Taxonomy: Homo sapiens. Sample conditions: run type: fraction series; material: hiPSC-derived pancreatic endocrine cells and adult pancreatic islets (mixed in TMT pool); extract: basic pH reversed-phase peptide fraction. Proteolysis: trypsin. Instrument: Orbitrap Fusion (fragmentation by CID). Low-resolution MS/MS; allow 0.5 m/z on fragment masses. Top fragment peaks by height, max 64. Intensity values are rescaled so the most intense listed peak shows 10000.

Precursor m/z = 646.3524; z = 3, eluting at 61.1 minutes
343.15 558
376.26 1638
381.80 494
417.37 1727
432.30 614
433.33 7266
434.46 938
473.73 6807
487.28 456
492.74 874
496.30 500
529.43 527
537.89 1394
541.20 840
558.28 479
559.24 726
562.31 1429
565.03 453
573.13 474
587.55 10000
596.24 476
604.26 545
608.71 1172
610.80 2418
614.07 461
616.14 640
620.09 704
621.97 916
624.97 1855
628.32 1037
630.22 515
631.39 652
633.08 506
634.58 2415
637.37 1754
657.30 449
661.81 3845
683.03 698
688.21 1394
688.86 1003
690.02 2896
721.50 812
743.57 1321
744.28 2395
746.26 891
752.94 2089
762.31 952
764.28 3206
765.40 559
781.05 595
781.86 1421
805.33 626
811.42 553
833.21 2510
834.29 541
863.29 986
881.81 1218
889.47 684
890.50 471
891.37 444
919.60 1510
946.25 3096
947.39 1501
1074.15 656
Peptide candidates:
1. [TMT6plex]-M[Oxidation]SNALAIQVDSEGK[TMT6plex] - 99%
Elemental formula: C76[13C]8H143N19[15N]2O28S; Calculated monoisotopic mass: 1936.0341 Da; Bonds covered: 9 of 13; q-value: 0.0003; Protein: SNW domain-containing protein 1 (SNW1, Q13573); Position in protein: 82-95; Protein's organism: Homo sapiens
Peak labels: y1 = 376.26; y6++ = 432.30; y2 = 433.33; y2 iso1 = 434.46; b7++ = 473.73; y7++ = 496.30; b8++ = 537.89; y3 = 562.31; b9++ = 587.55; b11++ = 688.21; y5-H2O = 746.26; b12++ = 752.94; b5 = 762.31; y5 = 764.28; y5 iso1 = 765.40; y13++ = 781.05; b13++ = 781.86; b6 = 833.21; b6 iso1 = 834.29; y6 = 863.29; b7 = 946.25; b7 iso1 = 947.39